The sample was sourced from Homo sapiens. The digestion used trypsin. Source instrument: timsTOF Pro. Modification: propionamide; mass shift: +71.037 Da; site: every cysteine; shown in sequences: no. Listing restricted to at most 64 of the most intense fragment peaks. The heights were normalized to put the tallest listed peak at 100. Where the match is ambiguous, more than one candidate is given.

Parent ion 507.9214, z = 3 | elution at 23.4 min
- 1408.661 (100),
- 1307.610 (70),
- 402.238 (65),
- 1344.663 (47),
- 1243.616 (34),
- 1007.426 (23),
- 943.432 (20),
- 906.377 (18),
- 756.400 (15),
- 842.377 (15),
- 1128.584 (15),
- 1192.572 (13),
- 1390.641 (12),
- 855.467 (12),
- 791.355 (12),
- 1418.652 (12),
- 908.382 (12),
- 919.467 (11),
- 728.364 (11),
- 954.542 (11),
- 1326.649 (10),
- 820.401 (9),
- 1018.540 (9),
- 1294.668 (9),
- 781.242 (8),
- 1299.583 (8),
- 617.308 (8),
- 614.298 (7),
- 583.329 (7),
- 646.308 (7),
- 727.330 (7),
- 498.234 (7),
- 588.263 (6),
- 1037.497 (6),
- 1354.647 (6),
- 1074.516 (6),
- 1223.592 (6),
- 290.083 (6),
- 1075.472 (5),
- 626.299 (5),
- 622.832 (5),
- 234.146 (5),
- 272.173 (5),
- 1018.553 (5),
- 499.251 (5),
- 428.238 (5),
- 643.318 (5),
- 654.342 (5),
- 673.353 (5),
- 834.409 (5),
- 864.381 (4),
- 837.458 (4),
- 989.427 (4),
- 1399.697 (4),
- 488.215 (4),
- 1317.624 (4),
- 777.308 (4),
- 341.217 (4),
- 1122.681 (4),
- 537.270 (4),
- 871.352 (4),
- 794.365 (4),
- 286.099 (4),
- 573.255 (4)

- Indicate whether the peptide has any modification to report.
  Yes, oxidation on M7.

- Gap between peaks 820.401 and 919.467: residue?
  A gap of 99.066 fits valine (V), residue mass 99.068.

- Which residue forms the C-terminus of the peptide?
  Lysine (K).

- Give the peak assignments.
  y2 at 234.146; y4 at 402.238; y5-H2O at 499.251; y7-CH4SO at 756.400; y7 at 820.401; y8-CH4SO at 855.467; y8 at 919.467; y9-CH4SO at 954.542; y9 at 1018.540; y10-CH4SO at 1128.584; y10 at 1192.572; y11-CH4SO at 1243.616; y11 at 1307.610; y12-CH4SO at 1344.663; y12-H2O at 1390.641; y12 at 1408.661

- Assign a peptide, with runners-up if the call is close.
  - LTDCVVM[+15.9949]RDPASK: 0.99

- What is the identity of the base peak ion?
  The annotation at m/z 1408.661 is y12, which stands for the last 12 residues (TDCVVMRDPASK), charge 1+.

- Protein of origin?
  Heterogeneous nuclear ribonucleoproteins A2/B1 (HNRNPA2B1, P22626), residues 47 to 59.

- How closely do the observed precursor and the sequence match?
  Taking 507.9182 as the calculated m/z, the error equals +6.3 ppm.

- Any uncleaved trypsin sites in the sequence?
  missed=1; after R8.